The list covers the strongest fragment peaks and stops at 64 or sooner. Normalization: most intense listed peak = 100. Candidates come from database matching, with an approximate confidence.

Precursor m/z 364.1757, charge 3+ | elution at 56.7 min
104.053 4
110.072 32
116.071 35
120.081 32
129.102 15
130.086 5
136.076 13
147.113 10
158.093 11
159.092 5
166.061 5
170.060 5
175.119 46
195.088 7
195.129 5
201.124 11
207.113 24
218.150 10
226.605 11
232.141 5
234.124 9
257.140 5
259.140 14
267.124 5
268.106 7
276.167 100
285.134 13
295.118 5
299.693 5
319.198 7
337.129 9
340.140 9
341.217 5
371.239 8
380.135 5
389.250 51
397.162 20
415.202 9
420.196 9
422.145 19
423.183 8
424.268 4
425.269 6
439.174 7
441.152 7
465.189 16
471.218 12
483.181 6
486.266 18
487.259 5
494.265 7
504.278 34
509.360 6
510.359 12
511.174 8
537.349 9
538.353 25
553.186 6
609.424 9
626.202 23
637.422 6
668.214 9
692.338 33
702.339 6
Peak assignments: 175.12 y1 | 276.17 y2 | 389.25 y3 | 195.13 y3++ | 504.28 y4 | 692.34 y6 | 415.20 y7++ | 158.09 y1-NH3 | 259.14 y2-NH3 | 371.24 y3-H2O | 486.27 y4-H2O | 439.17 b4-NH3 | 234.12 a2 | 195.09 internal HG | 257.14 internal FH-CO | 285.13 internal FH | 441.15 internal HGMD | 104.05 imm. M | 110.07 imm. H | 120.08 imm. F
Shortlist:
1. NFHGMDLTR: 99%
Modifications: none | Elemental formula: C46H71N15O14S | Theoretical neutral mass: 1089.5026 Da | Explained intensity: 50% | Cleavages seen: 6 of 8 | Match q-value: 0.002 | Protein match: Small ribosomal subunit protein eS1 (DPMN_115966, A0A9D4KNV9) | Position in protein: 99-107 | Measured neutral mass: 1089.505 Da | Residues the ladder does not order: N1-F2, G4-M5

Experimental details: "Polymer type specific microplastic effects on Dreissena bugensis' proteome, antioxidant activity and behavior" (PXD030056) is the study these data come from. Derived from Dreissena rostriformis bugensis. Sample details: material: digestive gland. Digest: trypsin. The instrument used was Q Exactive HF-X.